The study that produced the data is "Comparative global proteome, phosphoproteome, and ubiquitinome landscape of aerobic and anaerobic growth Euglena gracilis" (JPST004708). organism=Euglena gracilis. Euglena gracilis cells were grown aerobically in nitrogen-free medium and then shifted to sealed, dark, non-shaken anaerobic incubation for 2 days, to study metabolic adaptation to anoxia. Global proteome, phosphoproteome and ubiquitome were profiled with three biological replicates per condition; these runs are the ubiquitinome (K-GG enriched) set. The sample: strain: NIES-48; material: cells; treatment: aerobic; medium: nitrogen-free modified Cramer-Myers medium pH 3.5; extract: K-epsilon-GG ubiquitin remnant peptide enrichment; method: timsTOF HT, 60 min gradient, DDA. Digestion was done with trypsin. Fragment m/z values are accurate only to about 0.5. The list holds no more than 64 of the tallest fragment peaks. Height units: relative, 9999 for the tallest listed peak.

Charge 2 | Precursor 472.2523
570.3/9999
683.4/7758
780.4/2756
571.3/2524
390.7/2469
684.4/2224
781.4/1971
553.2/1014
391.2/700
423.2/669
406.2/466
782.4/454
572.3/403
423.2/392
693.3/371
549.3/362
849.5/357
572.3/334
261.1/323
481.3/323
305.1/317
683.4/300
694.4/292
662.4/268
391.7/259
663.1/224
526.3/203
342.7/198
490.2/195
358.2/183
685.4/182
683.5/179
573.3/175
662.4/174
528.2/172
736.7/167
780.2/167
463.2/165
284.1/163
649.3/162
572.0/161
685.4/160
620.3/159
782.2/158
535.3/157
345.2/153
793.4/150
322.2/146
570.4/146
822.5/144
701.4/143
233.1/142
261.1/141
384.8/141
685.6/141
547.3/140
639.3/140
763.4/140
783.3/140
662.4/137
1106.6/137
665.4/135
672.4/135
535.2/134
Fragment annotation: 261.1 -> b2, 305.1 -> y2-NH3, 390.7 -> y6²⁺, 406.2 -> y3-NH3, 423.2 -> y3, 553.2 -> y4-NH3, 570.3 -> y4, 683.4 -> y5, 780.4 -> y6
Plausible peptides:
  YPIFTFR, secure
PTMs: none | Molecular formula: C48H66N10O10 | Monoisotopic mass: 942.4963 Da | Mass error: -6.7 ppm | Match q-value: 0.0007 | Protein match: Cytochrome b559 subunit beta (psbF, P05334) | Residues: 9-15